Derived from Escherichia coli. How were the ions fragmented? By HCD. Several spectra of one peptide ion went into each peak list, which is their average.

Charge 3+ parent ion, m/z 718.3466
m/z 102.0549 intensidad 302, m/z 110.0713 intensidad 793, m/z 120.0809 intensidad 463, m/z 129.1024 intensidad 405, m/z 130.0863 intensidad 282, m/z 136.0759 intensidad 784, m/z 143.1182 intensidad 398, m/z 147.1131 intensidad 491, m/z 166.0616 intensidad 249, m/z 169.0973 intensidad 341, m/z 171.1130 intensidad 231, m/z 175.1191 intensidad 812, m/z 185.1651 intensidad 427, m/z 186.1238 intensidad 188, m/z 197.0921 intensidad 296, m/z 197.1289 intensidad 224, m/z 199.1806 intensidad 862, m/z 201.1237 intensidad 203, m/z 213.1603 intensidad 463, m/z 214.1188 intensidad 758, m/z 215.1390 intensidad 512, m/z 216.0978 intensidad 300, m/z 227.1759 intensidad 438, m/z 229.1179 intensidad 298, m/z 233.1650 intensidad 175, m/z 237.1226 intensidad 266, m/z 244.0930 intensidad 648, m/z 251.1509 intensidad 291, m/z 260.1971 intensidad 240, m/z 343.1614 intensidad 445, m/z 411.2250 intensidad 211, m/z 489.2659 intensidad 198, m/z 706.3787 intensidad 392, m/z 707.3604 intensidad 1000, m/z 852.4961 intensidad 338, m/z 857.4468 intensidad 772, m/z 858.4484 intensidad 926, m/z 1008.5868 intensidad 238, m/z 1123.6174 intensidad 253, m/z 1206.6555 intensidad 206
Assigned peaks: E immonium (102.0549), H immonium (110.0713), y1-H2O (129.1024), y1-NH3 (130.0863), Y immonium (136.0759), y1 (147.1131), a2 (186.1238), b2-NH3 (197.0921), y2-NH3 (201.1237), b2 (214.1188), b3 (343.1614)
ID: VNEIETYM(+15.99)DGVHLICTTAK, toss-up, 60%